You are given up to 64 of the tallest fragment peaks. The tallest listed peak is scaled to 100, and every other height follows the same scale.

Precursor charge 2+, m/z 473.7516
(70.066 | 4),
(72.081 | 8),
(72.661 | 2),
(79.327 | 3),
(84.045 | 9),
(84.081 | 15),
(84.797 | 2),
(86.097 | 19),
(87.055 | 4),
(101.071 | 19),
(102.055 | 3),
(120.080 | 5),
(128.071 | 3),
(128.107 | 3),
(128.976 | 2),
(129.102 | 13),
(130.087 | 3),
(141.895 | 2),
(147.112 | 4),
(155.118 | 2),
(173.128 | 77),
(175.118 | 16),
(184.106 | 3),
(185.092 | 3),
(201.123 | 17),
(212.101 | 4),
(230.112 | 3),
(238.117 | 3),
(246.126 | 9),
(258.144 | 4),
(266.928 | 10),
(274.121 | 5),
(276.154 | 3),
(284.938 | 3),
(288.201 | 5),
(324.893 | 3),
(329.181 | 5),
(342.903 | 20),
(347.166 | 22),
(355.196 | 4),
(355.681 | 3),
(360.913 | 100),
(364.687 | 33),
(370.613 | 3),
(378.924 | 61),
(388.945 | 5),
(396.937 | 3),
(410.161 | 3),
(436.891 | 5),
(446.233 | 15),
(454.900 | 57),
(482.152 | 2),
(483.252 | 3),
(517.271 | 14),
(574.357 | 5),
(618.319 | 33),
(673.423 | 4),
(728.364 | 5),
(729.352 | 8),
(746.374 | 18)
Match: SIQTAVGDR
Conf.: almost certain
Not ruled out: none
Modified residues: none; Monoisotopic mass: 945.4880 Da; Mass error: +0.7 ppm; Explained intensity: 45%; Bonds covered: 6 of 8; Protein match: Phosphoglucosamine mutase (glmM, A0ABN3ZIP0); Position in protein: 301-309; Taxon: Bacillus atrophaeus; Neutral mass: 945.489 Da; Stretches of unproven order: S1-I2, G7-D8
Assigned peaks:
175.118  y1
347.166  y3
446.233  y4
517.271  y5
618.319  y6
746.374  y7
201.123  b2
329.181  b3
728.364  y7-H2O
729.352  y7-NH3
364.687  y7-H2O++
483.252  b5-H2O
173.128  a2
212.101  int. QT-H2O
230.112  int. QT
72.081  imm. V
84.045  imm. Q-NH3
86.097  imm. L/I
101.071  imm. Q

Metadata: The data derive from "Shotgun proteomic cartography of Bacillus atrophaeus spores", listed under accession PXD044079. Sample origin: Bacillus atrophaeus ATCC 9372. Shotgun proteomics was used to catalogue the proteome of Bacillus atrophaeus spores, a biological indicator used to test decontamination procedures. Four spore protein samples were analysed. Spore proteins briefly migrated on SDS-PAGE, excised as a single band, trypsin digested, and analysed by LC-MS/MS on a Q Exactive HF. The sample: strain: ATCC 9372; material: spores; extract: SDS-PAGE single band, trypsin digest. Digestion was done with trypsin. The data come from Q Exactive HF.